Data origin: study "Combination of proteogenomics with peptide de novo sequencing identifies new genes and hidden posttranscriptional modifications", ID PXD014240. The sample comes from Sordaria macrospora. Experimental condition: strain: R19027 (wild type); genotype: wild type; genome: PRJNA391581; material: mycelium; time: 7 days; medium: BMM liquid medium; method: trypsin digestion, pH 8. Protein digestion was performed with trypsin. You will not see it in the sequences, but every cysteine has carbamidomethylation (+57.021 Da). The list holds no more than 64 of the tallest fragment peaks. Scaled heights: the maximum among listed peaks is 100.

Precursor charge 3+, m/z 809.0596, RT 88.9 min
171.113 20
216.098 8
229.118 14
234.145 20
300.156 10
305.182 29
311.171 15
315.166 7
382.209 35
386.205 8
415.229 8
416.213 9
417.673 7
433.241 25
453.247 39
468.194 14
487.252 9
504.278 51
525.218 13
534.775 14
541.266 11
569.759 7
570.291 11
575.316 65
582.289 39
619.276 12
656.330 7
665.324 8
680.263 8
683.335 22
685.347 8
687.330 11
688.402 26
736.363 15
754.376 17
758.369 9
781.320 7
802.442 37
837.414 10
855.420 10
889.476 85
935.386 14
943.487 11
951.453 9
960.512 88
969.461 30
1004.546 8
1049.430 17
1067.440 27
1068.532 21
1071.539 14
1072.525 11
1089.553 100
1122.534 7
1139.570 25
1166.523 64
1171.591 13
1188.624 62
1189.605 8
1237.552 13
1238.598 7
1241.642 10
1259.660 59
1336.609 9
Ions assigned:
234.145 y2 +SK
305.182 y3 +A
433.241 y4 +Q
504.278 y5 +A
575.316 y6 +A
688.402 y7 +L
802.442 y8 +N
889.476 y9 +S
960.512 y10 +A
1089.553 y11 +E
1188.624 y12 +V
1259.660 y13 +A
171.113 b2 +VA
680.263 b7
781.320 b8 +T
1067.440 b11 +ATN
1237.552 b13 +VA
1336.609 b14 +V
415.229 y4-18
416.213 y4-17
487.252 y5-17
943.487 y10-17
1071.539 y11-18
1072.525 y11-17
1171.591 y12-17
1241.642 y13-18
311.171 b4-98
382.209 b5-98
453.247 b6-98
582.289 b7-98
683.335 b8-98
754.376 b9-98
855.420 b10-98
935.386 b10-18
969.461 b11-98
1049.430 b11-18
1068.532 b12-98
1139.570 b13-98
216.098 int(TN)
229.118 int(VE)
300.156 int(AVE)
315.166 int(TNV)
386.205 int(ATNV)
Candidate: VAS(+79.97)AAAETATNVAVEASNLAAQASK (strong)
Modifications: phosphorylation on S3
Explained intensity: 81%
Cleavages seen: 16 of 24
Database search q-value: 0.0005
Protein: Uncharacterized protein (SMACR_05340, A0A8S8ZSR6)
Residues: 7-31
Taxon: Sordaria macrospora